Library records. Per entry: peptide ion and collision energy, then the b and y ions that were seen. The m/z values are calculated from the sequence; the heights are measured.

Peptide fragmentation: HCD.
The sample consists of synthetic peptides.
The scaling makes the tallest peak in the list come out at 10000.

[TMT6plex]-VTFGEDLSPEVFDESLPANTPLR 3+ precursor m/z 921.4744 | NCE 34
175.12 (900) <y1>
329.24 (500) <b1>
385.26 (1000) <y3>
430.29 (400) <b2>
486.30 (800) <y4>
577.35 (500) <b3>
763.42 (700) <b5>
768.44 (10000) <y7>
878.45 (3501) <b6>
881.52 (1500) <y8>
968.55 (1600) <y9>
991.53 (2800) <b7>
1078.56 (5498) <b8>
1097.59 (800) <y10>
1212.62 (1300) <y11>
1304.66 (1300) <b10>
1359.69 (1600) <y12>
1403.73 (900) <b11>

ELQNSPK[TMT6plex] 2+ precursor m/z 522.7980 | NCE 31
243.13 (300) <b2>
371.19 (600) <b3>
376.28 (1899) <y1>
401.73 (300) <y5 2+>
473.33 (10000) <y2>
560.36 (2900) <y3>
572.27 (300) <b5>
674.40 (3899) <y4>
802.46 (800) <y5>

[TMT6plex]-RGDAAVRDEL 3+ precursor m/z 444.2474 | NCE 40
132.10 (1200) <y1>
193.64 (700) <b1 2+>
222.15 (400) <b2 2+>
279.66 (10000) <b3 2+>
315.18 (800) <b4 2+>
350.70 (3000) <b5 2+>
400.23 (1600) <b6 2+>
532.27 (1000) <y4>
558.32 (400) <b3>
629.36 (300) <b4>
631.34 (1200) <y5>
700.39 (900) <b5>
702.38 (1400) <y6>
773.42 (2000) <y7>
945.46 (300) <y9>